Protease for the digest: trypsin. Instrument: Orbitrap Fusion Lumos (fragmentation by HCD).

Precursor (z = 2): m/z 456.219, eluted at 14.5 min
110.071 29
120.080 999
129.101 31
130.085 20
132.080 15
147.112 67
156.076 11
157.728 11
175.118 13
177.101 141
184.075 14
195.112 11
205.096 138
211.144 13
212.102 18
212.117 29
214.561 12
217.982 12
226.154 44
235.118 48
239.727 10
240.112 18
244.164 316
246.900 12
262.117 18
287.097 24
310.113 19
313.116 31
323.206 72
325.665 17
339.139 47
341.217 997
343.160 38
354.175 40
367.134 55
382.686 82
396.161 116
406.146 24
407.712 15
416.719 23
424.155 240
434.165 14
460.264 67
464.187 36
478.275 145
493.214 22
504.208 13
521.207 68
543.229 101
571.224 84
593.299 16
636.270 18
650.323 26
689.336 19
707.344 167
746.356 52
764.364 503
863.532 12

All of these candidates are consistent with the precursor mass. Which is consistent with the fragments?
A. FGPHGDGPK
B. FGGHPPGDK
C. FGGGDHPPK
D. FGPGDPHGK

Choose C, FGGGDHPPK.

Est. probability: 99%
Interpreted peaks: imm(H) at 110.071, imm(F) at 120.080, y1-H2O at 129.101, y1-NH3 at 130.085, y1 at 147.112, a2 at 177.101, int. PP at 195.112, b2 at 205.096, y2-H2O at 226.154, int. HP at 235.118, y2 at 244.164, b3 at 262.117, int. GGGD at 287.097, int. GDH at 310.113, y3-H2O at 323.206, y6(2+) at 325.665, y3 at 341.217, y7(2+) at 354.175, int. GGDH at 367.134, y8(2+) at 382.686, b5 at 434.165, y4-H2O at 460.264, y4 at 478.275, a6 at 543.229, b6 at 571.224, y5 at 593.299, y6 at 650.323, y7-H2O at 689.336, y7 at 707.344, y8-H2O at 746.356, y8 at 764.364